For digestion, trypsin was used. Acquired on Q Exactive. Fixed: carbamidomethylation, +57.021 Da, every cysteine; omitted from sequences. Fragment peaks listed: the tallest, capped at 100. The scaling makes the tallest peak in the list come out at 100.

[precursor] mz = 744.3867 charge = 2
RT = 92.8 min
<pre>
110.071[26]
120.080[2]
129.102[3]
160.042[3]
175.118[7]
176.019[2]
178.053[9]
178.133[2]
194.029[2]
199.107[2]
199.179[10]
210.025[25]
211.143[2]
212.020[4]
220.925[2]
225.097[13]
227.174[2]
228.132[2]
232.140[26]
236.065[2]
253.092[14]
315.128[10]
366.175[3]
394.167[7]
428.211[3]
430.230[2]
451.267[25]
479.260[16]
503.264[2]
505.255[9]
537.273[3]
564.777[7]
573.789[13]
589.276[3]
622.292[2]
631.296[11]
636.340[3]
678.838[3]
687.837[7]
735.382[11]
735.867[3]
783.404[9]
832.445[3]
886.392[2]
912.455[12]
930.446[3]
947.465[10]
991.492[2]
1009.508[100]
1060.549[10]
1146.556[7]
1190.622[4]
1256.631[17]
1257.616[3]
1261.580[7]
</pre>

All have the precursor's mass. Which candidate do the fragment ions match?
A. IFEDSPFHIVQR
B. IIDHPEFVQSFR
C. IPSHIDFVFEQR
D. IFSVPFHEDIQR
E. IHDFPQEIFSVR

Choice B (IIDHPEFVQSFR).

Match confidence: confident, 99%
Identified fragments:
y1+ 175.118
y4+ 537.273
y5+ 636.340
y6+ 783.404
y7+ 912.455
y8+ 1009.508
y8++ 505.255
y9+ 1146.556
y9++ 573.789
y10+ 1261.580
y10++ 631.296
y11++ 687.837
b2+ 227.174
b4+ 479.260
y8-H2O+ 991.492
y9-H2O++ 564.777
y10-H2O++ 622.292
y11-H2O++ 678.838
a2+ 199.179
parent-H2O++ 735.382
parent-NH3++ 735.867
internal DH-CO 225.097
internal VQ 228.132
internal DH 253.092
internal IDH 366.175
imm H 110.071
imm F 120.080